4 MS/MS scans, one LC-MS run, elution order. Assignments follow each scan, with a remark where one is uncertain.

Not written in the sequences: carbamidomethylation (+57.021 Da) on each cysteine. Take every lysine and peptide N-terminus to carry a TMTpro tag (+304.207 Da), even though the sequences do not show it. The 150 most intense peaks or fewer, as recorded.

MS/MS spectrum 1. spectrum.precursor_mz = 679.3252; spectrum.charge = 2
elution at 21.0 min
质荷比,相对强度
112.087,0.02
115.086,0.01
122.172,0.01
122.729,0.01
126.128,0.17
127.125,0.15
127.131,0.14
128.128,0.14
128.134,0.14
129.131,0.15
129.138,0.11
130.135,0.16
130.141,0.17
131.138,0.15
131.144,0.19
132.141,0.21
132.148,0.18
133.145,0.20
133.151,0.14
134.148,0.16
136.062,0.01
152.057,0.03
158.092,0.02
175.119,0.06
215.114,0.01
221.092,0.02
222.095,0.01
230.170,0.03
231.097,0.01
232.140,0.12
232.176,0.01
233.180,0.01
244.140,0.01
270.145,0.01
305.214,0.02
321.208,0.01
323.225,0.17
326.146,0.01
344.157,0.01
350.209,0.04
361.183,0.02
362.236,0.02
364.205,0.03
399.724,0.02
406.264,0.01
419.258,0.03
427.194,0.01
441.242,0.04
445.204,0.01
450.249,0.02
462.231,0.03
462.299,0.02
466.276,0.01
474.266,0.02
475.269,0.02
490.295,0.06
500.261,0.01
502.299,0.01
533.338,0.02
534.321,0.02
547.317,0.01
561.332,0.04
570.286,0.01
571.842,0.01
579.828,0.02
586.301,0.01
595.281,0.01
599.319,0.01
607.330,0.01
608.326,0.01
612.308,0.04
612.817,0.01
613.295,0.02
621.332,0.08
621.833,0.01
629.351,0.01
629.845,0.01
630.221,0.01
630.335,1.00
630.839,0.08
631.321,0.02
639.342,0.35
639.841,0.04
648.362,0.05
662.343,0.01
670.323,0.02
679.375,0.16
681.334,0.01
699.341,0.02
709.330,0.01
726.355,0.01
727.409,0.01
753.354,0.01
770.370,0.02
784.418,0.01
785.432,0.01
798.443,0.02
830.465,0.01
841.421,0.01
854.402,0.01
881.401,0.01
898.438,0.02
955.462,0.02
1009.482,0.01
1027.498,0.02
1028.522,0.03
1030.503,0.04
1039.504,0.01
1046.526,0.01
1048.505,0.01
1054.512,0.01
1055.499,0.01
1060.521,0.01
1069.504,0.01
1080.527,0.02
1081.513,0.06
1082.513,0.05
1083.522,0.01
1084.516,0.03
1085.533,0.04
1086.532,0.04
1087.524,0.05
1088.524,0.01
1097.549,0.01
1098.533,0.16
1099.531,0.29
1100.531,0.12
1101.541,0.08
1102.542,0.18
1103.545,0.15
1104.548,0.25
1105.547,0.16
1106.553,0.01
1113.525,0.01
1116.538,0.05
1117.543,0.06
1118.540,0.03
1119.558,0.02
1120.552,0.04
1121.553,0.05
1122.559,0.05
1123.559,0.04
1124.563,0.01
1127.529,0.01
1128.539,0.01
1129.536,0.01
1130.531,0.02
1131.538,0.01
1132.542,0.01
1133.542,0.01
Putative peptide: GGAAS(+79.97)PATEGR (99%)
Explained peaks: {"630.335": "precursor-H3PO4^2+", "132.141": "reporter", "133.145": "reporter", "131.144": "reporter", "132.148": "reporter", "126.128": "reporter", "130.141": "reporter", "134.148": "reporter", "130.135": "reporter", "127.125": "reporter", "131.138": "reporter", "129.131": "reporter", "133.151": "reporter", "127.131": "reporter", "128.134": "reporter", "128.128": "reporter", "232.140": "y2", "129.138": "reporter", "630.839": "precursor-H3PO4^2+ M+1", "490.295": "b3", "175.119": "y1", "561.332": "b4", "612.308": "y6-H2O", "462.231": "y4", "419.258": "b2", "362.236": "b1", "305.214": "cleaved tag", "613.295": "y6-NH3", "112.087": "imm(R-NH3)", "699.341": "y7-H3PO4", "361.183": "y3", "898.438": "y10-H3PO4", "462.299": "a3", "158.092": "y1-NH3", "670.323": "precursor-H2O^2+", "798.443": "b7-H3PO4", "533.338": "a4", "215.114": "y2-NH3", "445.204": "y4-NH3", "841.421": "y9-H3PO4", "727.409": "b6-H3PO4", "270.145": "int(PAT)", "344.157": "y3-NH3"}

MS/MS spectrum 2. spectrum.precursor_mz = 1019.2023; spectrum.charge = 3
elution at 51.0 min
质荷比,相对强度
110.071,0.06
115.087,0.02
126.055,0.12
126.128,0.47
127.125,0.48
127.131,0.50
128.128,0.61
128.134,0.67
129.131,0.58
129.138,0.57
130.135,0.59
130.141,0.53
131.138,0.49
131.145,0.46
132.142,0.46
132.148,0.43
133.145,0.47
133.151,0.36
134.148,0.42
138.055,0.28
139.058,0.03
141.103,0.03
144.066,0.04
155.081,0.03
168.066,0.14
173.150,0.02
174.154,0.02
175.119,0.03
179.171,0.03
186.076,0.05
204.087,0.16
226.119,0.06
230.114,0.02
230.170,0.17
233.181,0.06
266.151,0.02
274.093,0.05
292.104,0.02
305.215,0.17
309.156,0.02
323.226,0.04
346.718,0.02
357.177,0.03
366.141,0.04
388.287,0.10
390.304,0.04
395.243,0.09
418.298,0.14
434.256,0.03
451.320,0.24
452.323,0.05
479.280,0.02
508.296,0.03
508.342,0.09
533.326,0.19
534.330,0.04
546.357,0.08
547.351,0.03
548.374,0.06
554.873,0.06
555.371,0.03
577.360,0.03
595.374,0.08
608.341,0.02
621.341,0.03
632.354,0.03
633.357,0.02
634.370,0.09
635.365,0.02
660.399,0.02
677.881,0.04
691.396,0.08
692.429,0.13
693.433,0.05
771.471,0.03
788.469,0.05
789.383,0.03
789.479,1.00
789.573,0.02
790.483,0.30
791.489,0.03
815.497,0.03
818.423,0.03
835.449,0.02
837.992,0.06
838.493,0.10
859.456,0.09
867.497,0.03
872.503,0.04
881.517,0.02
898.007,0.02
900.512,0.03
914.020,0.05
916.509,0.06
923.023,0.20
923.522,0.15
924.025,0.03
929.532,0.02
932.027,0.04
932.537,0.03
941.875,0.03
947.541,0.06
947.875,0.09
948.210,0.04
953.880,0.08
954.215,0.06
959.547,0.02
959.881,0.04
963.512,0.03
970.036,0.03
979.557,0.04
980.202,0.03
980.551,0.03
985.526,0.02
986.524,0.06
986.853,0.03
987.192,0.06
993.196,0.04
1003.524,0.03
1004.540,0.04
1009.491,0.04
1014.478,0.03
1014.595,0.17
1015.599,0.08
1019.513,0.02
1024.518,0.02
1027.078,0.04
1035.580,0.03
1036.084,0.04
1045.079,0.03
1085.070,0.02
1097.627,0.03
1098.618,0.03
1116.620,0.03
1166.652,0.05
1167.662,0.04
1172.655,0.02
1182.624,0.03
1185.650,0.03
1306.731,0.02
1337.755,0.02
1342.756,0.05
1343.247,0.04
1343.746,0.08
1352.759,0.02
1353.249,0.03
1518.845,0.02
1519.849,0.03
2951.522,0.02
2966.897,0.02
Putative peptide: LDTGPQSLS(+79.97)GKST(+79.97)PQPPSGK selected as M+1 (80%); LDTGPQSLS(+79.97)GKS(+79.97)TPQPPSGK selected as M+1 (10%); LDTGPQSLSGKS(+79.97)T(+79.97)PQPPSGK selected as M+1 (5%)
Too few site-determining ions to place the modification firmly.
Explained peaks under the best match: {"789.479": "y5", "128.134": "reporter", "128.128": "reporter", "130.135": "reporter", "129.131": "reporter", "129.138": "reporter", "130.141": "reporter", "127.131": "reporter", "131.138": "reporter", "127.125": "reporter", "126.128": "reporter", "133.145": "reporter", "132.142": "reporter", "131.145": "reporter", "132.148": "reporter", "134.148": "reporter", "133.151": "reporter", "790.483": "y5 M+1", "451.320": "y1", "533.326": "b2", "305.215": "cleaved tag", "1014.595": "y7", "418.298": "b1", "692.429": "y4", "838.493": "b11-H3PO4^2+ M+1", "395.243": "y5^2+", "508.342": "y2", "634.370": "b3", "1015.599": "y7 M+1", "595.374": "y3", "691.396": "b4", "916.509": "b6", "837.992": "b11-H3PO4^2+", "226.119": "int(PQ)", "986.524": "b7-H2O M+1", "693.433": "y4 M+1", "452.323": "y1 M+1", "534.330": "b2 M+1", "390.304": "a1", "1185.650": "b9-H3PO4", "1098.618": "b8-H2O", "1097.627": "y8-H3PO4", "791.489": "y5 M+2", "771.471": "y5-H2O", "577.360": "y3-H2O", "155.081": "int(GP)", "1116.620": "b8", "900.512": "y6-NH3", "985.526": "b7-H2O", "346.718": "y4^2+"}

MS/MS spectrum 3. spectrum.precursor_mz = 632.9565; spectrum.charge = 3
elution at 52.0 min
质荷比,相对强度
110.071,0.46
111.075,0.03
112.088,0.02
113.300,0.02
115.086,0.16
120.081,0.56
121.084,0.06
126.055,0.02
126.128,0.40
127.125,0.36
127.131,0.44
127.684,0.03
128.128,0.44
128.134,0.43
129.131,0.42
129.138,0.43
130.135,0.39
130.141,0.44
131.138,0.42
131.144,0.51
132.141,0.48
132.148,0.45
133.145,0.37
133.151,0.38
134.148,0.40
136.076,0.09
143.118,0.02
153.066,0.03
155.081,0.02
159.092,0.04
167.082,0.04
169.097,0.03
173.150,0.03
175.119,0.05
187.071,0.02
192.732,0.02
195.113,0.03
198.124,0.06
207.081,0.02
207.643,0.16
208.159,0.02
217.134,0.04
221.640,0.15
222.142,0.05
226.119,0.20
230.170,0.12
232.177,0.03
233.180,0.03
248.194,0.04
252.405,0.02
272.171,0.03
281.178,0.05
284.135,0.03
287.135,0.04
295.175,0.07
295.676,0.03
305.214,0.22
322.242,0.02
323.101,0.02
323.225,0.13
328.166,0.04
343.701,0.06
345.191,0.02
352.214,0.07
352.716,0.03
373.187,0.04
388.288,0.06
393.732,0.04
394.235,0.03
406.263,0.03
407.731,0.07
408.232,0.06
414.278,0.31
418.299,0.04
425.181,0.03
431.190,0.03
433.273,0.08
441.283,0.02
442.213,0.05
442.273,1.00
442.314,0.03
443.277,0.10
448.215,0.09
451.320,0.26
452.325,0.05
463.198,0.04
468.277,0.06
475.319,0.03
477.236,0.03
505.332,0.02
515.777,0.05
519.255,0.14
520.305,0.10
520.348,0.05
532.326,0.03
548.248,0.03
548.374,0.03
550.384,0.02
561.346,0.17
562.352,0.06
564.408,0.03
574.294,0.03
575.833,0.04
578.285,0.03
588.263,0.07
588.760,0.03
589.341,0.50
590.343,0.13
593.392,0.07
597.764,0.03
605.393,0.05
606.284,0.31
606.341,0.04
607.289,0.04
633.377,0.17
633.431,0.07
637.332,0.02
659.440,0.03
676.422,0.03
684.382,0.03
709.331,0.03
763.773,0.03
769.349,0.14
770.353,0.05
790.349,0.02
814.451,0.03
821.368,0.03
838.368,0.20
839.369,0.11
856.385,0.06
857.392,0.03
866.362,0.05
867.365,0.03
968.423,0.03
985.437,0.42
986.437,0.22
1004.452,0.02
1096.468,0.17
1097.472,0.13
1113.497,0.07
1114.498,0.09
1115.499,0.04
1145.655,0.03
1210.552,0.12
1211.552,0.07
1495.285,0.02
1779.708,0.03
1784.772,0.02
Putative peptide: HFPQFS(+79.97)YSASGRE (99%)
Explained peaks: {"442.273": "b1", "120.081": "imm(F)", "131.144": "reporter", "589.341": "b2", "132.141": "reporter", "110.071": "imm(H)", "132.148": "reporter", "128.128": "reporter", "127.131": "reporter", "130.141": "reporter", "128.134": "reporter", "129.138": "reporter", "131.138": "reporter", "985.437": "y9-H3PO4", "129.131": "reporter", "134.148": "reporter", "126.128": "reporter", "130.135": "reporter", "133.151": "reporter", "133.145": "reporter", "127.125": "reporter", "414.278": "a1", "606.284": "y6", "305.214": "cleaved tag", "986.437": "y9-H3PO4 M+1", "838.368": "y8-H3PO4", "226.119": "int(PQ)", "561.346": "a2", "221.640": "b1^2+", "769.349": "y7", "519.255": "y5", "590.343": "b2 M+1", "1210.552": "y11-H3PO4", "839.369": "y8-H3PO4 M+1", "443.277": "b1 M+1", "448.215": "y4", "1114.498": "y10-H3PO4 M+1", "136.076": "imm(Y)", "407.731": "b4^2+", "1113.497": "y10-H3PO4", "295.175": "b2^2+", "1211.552": "y11-H3PO4 M+1", "121.084": "imm(F) M+1", "343.701": "b3^2+", "562.352": "a2 M+1", "198.124": "int(PQ-CO)", "408.232": "b4^2+ M+1", "770.353": "y7 M+1", "515.777": "b6-H3PO4^2+", "222.142": "b1^2+ M+1", "373.187": "int(FPQ)", "287.135": "y2-NH3", "607.289": "y6 M+1", "1115.499": "y10-H3PO4 M+2", "814.451": "b4", "111.075": "imm(H) M+1", "295.676": "b2^2+ M+1", "431.190": "y4-NH3", "112.088": "imm(R-NH3)"}

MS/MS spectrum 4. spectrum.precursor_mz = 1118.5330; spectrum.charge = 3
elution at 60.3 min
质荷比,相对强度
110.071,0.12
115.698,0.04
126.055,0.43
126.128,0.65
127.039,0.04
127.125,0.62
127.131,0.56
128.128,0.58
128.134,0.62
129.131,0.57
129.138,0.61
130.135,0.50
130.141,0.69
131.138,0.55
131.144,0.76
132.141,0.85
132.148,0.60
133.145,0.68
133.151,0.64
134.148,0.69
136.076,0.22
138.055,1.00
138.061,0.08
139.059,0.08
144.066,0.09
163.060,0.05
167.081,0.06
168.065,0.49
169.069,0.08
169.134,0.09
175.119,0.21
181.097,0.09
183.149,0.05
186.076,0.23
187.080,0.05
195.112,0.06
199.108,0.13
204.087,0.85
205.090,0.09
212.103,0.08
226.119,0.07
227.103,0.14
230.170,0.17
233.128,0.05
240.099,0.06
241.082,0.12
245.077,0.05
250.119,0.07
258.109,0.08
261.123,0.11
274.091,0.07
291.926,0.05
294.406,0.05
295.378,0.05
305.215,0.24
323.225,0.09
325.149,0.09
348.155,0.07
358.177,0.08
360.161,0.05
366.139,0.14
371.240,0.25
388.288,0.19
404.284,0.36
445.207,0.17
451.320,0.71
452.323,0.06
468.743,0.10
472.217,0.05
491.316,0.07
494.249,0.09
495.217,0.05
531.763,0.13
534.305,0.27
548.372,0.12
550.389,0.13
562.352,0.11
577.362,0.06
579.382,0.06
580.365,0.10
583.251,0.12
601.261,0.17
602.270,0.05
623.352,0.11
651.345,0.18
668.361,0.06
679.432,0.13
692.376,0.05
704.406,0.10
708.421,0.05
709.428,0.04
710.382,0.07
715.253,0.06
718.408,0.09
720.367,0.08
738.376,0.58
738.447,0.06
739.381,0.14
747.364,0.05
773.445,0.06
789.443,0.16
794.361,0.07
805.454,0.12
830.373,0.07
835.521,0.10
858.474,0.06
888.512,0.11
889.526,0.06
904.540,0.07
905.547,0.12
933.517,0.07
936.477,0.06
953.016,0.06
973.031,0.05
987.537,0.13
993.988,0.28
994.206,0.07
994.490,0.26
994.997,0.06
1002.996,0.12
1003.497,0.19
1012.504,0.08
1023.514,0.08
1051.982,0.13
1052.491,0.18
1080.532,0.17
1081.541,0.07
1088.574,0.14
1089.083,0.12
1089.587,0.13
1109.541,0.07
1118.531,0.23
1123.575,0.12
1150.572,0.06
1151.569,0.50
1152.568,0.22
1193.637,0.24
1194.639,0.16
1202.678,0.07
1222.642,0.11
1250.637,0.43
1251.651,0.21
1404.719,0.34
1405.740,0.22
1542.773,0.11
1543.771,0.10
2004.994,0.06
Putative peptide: VSCSPTSGAVPPYSSS(+79.97)PNPYQTAVYPVR selected as M+1 (65%); VSCSPTSGAVPPYSS(+79.97)SPNPYQTAVYPVR selected as M+1 (15%); VSCSPTSGAVPPYS(+79.97)SSPNPYQTAVYPVR selected as M+1 (15%)
Too few site-determining ions to place the modification firmly.
Explained peaks under the best match: {"132.141": "reporter", "131.144": "reporter", "130.141": "reporter", "134.148": "reporter", "133.145": "reporter", "126.128": "reporter", "133.151": "reporter", "128.134": "reporter", "127.125": "reporter", "129.138": "reporter", "132.148": "reporter", "738.376": "b4", "128.128": "reporter", "129.131": "reporter", "127.131": "reporter", "131.138": "reporter", "1151.569": "b9", "130.135": "reporter", "1250.637": "b10", "404.284": "b1", "1404.719": "y12", "534.305": "y4", "371.240": "y3", "1193.637": "y10", "305.215": "cleaved tag", "1152.568": "b9 M+1", "136.076": "imm(Y)", "1251.651": "b10 M+1", "175.119": "y1", "1003.497": "y18-H3PO4^2+ M+1", "651.345": "b3", "1052.491": "y18^2+ M+1", "1080.532": "b8", "445.207": "int(PPYS)", "1194.639": "y10 M+1", "739.381": "b4 M+1", "1051.982": "y18^2+", "805.454": "y7", "1002.996": "y18-H3PO4^2+", "1123.575": "a9", "1222.642": "a10", "623.352": "a3", "704.406": "y6", "358.177": "int(PPY)", "1023.514": "b7", "720.367": "b4-H2O", "1081.541": "b8 M+1", "491.316": "b2", "710.382": "a4", "348.155": "int(PYS)", "933.517": "y8", "2004.994": "y18-H3PO4", "936.477": "b6", "472.217": "int(PNPY)"}

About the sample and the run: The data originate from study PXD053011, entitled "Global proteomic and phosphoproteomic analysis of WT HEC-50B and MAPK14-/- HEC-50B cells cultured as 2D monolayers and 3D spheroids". Species sampled: Homo sapiens. The study asks how 3D spheroid culture, which mimics malignant peritoneal effusion, changes the proteome and phosphoproteome of high grade endometrial carcinoma cells, and whether the kinase MAPK14 (p38a) is needed for these changes. Wild type and MAPK14 knockout HEC-50B cells were grown as 2D monolayers or 3D spheroids for 12 days in biological triplicate, then TMTpro 16plex labelled and pooled. These runs are the phosphopeptide-enriched fractions of the pooled plex. Sample conditions: strain: HEC-50B; material: cells; time: 12 days culture; extract: phosphopeptides (Fe-NTA enrichment); mixed conditions: wild type and MAPK14 knockout, 2D monolayer and 3D spheroid; fraction: 4. The proteins had been digested by trypsin. Precursors were fragmented using HCD; instrument: Orbitrap Exploris 480.